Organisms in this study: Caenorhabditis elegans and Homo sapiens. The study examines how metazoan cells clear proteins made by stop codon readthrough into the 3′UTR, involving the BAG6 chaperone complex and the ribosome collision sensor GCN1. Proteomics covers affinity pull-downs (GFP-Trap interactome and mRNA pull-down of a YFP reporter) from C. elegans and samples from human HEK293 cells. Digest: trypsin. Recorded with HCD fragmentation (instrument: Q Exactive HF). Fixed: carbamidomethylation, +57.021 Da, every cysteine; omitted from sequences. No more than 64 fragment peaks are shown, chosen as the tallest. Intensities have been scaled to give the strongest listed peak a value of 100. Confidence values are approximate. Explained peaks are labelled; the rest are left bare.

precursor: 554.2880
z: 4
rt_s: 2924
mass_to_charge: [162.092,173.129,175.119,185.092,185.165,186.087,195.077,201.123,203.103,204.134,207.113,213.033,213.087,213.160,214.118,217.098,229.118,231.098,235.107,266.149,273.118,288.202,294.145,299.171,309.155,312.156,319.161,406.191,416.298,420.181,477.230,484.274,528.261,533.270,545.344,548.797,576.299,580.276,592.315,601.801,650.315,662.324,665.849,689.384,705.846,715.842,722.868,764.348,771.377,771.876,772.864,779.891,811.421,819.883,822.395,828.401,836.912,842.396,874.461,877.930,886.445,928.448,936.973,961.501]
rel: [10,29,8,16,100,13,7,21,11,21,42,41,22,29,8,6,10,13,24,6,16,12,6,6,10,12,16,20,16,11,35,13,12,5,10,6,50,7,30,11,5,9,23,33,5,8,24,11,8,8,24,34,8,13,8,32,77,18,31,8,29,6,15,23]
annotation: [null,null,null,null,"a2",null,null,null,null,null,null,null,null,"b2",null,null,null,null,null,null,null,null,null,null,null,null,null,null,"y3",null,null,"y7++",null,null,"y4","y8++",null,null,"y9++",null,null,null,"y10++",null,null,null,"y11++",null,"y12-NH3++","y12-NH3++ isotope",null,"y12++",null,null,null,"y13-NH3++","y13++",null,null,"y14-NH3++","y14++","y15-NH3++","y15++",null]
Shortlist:
* LVETVNNNFSERHEEIRK (prob. 0.99)
Modifications: none
Formula: C94H152N30O32
Precursor mass error: +1.8 ppm
Intensity explained: 39%
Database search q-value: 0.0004
Protein: Large ribosomal subunit protein eL8 (rpl-7A, Q966C6)
Position in protein: 219-236
Protein's organism: Caenorhabditis elegans
Observed mass: 2213.123 Da